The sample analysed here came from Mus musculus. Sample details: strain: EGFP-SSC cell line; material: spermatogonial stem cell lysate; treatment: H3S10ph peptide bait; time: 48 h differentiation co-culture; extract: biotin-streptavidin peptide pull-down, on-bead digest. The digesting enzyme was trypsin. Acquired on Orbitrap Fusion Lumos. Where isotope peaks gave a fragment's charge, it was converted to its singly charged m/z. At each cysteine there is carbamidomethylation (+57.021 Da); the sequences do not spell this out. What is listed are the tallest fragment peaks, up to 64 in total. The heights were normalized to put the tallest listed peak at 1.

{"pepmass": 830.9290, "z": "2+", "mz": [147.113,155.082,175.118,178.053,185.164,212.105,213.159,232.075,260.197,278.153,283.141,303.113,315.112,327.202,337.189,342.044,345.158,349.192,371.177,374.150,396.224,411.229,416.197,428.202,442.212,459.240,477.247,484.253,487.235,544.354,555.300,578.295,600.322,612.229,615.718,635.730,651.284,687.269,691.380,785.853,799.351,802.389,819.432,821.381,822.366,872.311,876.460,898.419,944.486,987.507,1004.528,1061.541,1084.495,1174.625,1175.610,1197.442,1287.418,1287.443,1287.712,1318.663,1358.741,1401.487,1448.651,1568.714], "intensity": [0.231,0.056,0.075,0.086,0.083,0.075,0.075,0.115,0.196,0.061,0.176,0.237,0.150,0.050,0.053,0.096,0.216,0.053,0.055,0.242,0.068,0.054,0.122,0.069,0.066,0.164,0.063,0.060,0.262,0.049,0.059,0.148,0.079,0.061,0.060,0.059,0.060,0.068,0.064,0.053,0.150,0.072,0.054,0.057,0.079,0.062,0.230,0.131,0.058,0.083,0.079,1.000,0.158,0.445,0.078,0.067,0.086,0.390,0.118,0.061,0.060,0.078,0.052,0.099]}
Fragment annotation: y1 147.113; internal AC 232.075; y2 278.153; b3 303.113; internal CAL 345.158; y3 349.192; b4 374.150; internal ACAL 416.197; y4-H2O 459.240; y4 477.247; b5 487.235; y5 578.295; b6 600.322; y6 691.380; y7 819.432; y8 876.460; y9-NH3 987.507; y9 1004.528; y10 1061.541; y11 1174.625; y12 1287.712; y13 1358.741
ID: AACALIGQGQLTQAMK
ID confidence: 99%
Chemical formula: C69H121N21O22S2 | Monoisotopic mass: 1659.8436 Da | Precursor error: -0.1 ppm | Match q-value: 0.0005 | Species: Mus musculus | Cleavage: one end was not made by the enzyme | Residues whose order the peaks leave open: A1-C3